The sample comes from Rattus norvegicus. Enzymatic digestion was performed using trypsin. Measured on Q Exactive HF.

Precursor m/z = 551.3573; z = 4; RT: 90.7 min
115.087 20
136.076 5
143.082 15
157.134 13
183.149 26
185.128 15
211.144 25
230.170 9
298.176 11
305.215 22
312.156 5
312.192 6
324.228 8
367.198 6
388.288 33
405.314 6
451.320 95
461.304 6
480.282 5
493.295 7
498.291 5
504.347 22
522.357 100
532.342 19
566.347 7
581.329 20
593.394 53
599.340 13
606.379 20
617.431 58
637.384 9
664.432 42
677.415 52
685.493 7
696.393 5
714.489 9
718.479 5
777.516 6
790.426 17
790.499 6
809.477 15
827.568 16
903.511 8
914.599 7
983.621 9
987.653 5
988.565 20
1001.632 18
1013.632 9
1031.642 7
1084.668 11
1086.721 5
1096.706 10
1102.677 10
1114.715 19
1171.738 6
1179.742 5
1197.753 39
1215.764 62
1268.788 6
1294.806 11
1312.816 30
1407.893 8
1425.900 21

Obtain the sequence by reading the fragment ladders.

From precursor m/z 551.3573 and charge 4+, the neutral mass comes to 2201.400 Da.

From a start of water plus a proton (19.018), the y ions read from the C-terminal end:
y1 451.320: +432.302 = K(+304.21)
y2 522.357: +71.037 = A
y3 593.394: +71.037 = A
y4 664.432: +71.038 = A
y5 777.516: +113.084 = L/I
y7 987.653: +210.137 = tentatively L/I + P, order unknown
Step from the last y ion to MH+: 1214.75 = a stretch that the mass alone does not identify

Series: b; read from: N-terminus; start: a proton (1.007):
b2 185.128: +184.121 = tentatively A + L/I, order unknown
b3 617.431: +432.303 = K(+304.21)
b4 714.489: +97.058 = P
b5 827.568: +113.079 = L/I
b6 914.599: +87.031 = S
b7 1001.632: +87.033 = S
b8 1114.715: +113.083 = L/I
b9 1215.764: +101.049 = T
b10 1312.816: +97.052 = P
b11 1425.900: +113.084 = L/I

These singly charged ions give only part of the sequence: [gap 184.121]K[TMTpro]PLSSLTPLLAAAK[TMTpro]. Each L may be isoleucine.

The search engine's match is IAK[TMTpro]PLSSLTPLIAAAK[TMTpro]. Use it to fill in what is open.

184.121 Da is IA, whose residues add up to 184.121.
Whole peptide: calculated 2201.401 Da, measured 2201.400.

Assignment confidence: 0.99
Interpreted peaks:
y1 451.320
y2 522.357
y3 593.394
y4 664.432
y5 777.516
y7 987.653
b2 185.128
b3 617.431
b4 714.489
b5 827.568
b6 914.599
b7 1001.632
b8 1114.715
b9 1215.764
b10 1312.816
b11 1425.900
y2-H2O 504.347
b7-H2O 983.621
b8-H2O 1096.706
b9-H2O 1197.753
b10-H2O 1294.806
b11-H2O 1407.893
a2 157.134
a8 1086.721
int AA-CO 115.087
int AA 143.082
int PL-CO 183.149
int PL 211.144
int PLS 298.176
int LTP 312.192
int PLI 324.228
int PLSSL 498.291
int PLSSLT 599.340
intact tag 305.215